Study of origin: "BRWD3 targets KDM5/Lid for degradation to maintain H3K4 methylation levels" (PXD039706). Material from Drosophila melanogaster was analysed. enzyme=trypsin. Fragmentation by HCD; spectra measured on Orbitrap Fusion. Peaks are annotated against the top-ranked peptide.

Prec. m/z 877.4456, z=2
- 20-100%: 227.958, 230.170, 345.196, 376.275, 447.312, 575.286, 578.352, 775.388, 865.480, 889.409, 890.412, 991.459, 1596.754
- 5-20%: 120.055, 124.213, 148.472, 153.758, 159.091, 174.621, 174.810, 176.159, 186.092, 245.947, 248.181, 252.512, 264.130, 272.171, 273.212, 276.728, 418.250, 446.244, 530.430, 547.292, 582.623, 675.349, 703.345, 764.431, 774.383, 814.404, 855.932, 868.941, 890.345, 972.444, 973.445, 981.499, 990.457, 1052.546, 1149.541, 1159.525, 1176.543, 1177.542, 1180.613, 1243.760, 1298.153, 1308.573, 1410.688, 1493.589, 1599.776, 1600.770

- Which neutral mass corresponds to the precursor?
  1752.877 Da, obtained as 2 × (m/z − 1.00728).

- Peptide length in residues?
  It contains 11 residues.

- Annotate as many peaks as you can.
  376.275 [y1], 447.312 [y2], 578.352 [y3], 764.431 [y4], 865.480 [y5], 345.196 [b1], 446.244 [b2], 575.286 [b3], 703.345 [b4], 774.383 [b5], 889.409 [b6], 990.457 [b7], 1176.543 [b8], 972.444 [b7-18], 418.250 [a2], 547.292 [a3], 675.349 [a4], 159.091 [immonium W], 230.170 [whole tag], 890.412 [b6 iso1], 973.445 [b7-18 iso1], 991.459 [b7 iso1], 1177.542 [b8 iso1]

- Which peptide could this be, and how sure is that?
  (tmt)-DTEQADTWMAK(tmt) (high)

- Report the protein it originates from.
  Spectrin alpha chain (alpha-Spec, P13395), residues 478 to 488.

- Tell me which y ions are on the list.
  y1, y2, y3, y4 and y5.

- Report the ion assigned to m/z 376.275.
  m/z 376.275 is due to y1, that is, the last residue (K), charge 1+.

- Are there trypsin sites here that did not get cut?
  The peptide contains none.